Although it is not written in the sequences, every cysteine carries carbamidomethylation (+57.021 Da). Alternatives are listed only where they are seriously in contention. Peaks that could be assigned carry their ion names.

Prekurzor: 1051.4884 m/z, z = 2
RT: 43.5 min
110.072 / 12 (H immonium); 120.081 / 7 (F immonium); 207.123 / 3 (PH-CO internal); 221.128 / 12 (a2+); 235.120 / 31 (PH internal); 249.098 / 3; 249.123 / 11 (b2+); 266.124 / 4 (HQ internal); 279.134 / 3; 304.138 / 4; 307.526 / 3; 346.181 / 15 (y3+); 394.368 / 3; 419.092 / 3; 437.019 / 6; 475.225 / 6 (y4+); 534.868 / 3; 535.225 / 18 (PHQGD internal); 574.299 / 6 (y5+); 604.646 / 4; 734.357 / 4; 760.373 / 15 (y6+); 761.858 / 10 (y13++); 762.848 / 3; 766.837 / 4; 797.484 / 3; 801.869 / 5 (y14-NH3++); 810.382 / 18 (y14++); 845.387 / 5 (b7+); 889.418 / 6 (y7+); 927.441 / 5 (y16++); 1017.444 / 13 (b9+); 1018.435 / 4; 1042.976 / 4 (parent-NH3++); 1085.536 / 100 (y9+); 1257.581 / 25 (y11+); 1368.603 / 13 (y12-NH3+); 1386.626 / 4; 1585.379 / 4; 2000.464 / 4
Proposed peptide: TFFSPHQGDPVEWVEGNR
Confidence: 0.99
Molecular formula: C95H132N26O29
Precursor mass error: -1.5 ppm
Matched intensity: 84%
Bond coverage: 10 of 17
Observed mass: 2100.962 Da

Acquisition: The specimen is from Homo sapiens. The peptides come from proteins digested with trypsin. Fragmentation technique: HCD.